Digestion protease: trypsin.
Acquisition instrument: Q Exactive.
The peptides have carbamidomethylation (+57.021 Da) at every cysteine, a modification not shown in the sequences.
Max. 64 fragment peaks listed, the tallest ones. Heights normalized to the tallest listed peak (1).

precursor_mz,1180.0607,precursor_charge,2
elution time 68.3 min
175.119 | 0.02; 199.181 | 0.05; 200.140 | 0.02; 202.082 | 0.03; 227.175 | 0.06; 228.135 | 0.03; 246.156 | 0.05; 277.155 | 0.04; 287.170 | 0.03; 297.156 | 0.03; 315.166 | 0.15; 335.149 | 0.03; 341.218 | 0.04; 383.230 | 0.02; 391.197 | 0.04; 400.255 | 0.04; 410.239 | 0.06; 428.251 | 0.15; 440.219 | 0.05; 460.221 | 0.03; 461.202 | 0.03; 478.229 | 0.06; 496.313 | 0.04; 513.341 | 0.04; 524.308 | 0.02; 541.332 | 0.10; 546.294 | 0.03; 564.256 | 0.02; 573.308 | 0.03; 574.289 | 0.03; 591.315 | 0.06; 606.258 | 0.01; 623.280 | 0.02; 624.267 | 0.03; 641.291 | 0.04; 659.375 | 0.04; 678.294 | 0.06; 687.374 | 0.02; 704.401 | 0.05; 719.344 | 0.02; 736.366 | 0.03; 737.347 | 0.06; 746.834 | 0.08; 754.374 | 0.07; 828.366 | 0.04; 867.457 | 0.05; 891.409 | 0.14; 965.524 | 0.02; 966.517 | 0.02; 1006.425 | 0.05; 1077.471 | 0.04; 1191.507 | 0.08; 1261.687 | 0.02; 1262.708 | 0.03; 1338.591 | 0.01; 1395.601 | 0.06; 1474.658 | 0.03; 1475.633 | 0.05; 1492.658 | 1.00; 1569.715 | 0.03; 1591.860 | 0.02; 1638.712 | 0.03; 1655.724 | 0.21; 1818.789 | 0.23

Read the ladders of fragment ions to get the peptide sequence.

The precursor ion at m/z 1180.0607 carries charge 2+, so its neutral mass is 2358.107 Da.

y-ion series, C-terminus onward, starting at 19.018 (water plus a proton):
y1 175.119: +156.101 = R
y2 335.149: +160.030 = C(+57.02)
y4 564.256: +229.107 = maybe Q + T; order not shown
y5 678.294: +114.038 = N
y7 891.409: +213.115 = maybe G + R, or N + V; order not shown
y8 1006.425: +115.016 = D
y9 1077.471: +71.046 = A
y10 1191.507: +114.036 = N
y11 1338.591: +147.084 = F
y12 1395.601: +57.010 = G
y13 1492.658: +97.057 = P
y14 1655.724: +163.066 = Y
y15 1818.789: +163.065 = Y
Last y -> MH+ (whole peptide): 540.33 = an unread stretch

b series, N-terminal residue first, counted from a proton (1.007):
b2 227.175: +226.168 = perhaps L/I + L/I
b4 428.251: +201.076 = maybe N + S; order not shown
b5 541.332: +113.081 = L/I
b6 704.401: +163.069 = Y
b7 867.457: +163.056 = Y

Combined: <226.168><201.076>LYYPGFNAD<213.115>N<229.107>CR. These steps give only the mass of each gap. Mass does not tell L from I, so L stands for either.

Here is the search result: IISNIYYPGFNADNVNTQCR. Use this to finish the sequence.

The gap of 226.168 is II, calculated 226.168.
The gap of 201.076 is SN, calculated 201.075.
The gap of 213.115 is NV, calculated 213.111.
The gap of 229.107 is TQ, calculated 229.106.
The peptide's calculated mass is 2358.106 Da.

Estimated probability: 99%
Fragment ions: 175.119 = y1 | 335.149 = y2 | 564.256 = y4 | 678.294 = y5 | 891.409 = y7 | 1006.425 = y8 | 1077.471 = y9 | 1191.507 = y10 | 1338.591 = y11 | 1395.601 = y12 | 1492.658 = y13 | 746.834 = y13^2+ | 1655.724 = y14 | 828.366 = y14^2+ | 1818.789 = y15 | 227.175 = b2 | 428.251 = b4 | 541.332 = b5 | 704.401 = b6 | 867.457 = b7 | 1474.658 = y13-18 | 1475.633 = y13-17 | 1638.712 = y14-17 | 410.239 = b4-18 | 524.308 = b5-17 | 687.374 = b6-17 | 199.181 = a2 | 400.255 = a4 | 513.341 = a5 | 200.140 = internal NI-28 | 202.082 = internal SN | 228.135 = internal NI | 277.155 = internal IY | 297.156 = internal ISN-18 | 315.166 = internal ISN | 391.197 = internal NIY | 440.219 = internal IYY | 478.229 = internal SNIY